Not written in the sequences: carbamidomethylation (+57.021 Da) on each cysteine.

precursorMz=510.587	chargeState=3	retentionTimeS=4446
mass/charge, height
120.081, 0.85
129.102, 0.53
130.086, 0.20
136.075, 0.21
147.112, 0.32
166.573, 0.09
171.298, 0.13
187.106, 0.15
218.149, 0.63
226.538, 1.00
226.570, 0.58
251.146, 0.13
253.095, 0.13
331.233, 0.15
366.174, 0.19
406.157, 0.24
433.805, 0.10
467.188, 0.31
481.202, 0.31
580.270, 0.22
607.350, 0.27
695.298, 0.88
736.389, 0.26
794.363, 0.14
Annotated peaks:
120.081	immonium F
129.102	y1-H2O
130.086	y1-NH3
147.112	y1
218.149	y2
331.233	y3
366.174	b3
406.157	EEF internal
467.188	HDVD internal
481.202	b4
580.270	b5
695.298	b6
736.389	y6
794.363	b7
Candidates: {"DIHDVDVEEFIAK": "99%"}
Formula: C68H104N16O24 | Calculated monoisotopic mass: 1528.7409 Da | Intensity explained: 65% | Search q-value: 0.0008 | Protein's organism: Fervidobacterium changbaicum | Measured neutral mass: 1528.739 Da | Residues the ladder does not order: D1-H3, E8-F10

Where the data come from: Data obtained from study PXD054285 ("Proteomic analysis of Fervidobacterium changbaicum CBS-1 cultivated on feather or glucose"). Species of origin: Fervidobacterium changbaicum. Conditions of this sample: strain: CBS-1; genome: CP026721. The digest was prepared with trypsin. Measurements were performed with Orbitrap Exploris 480 as the instrument.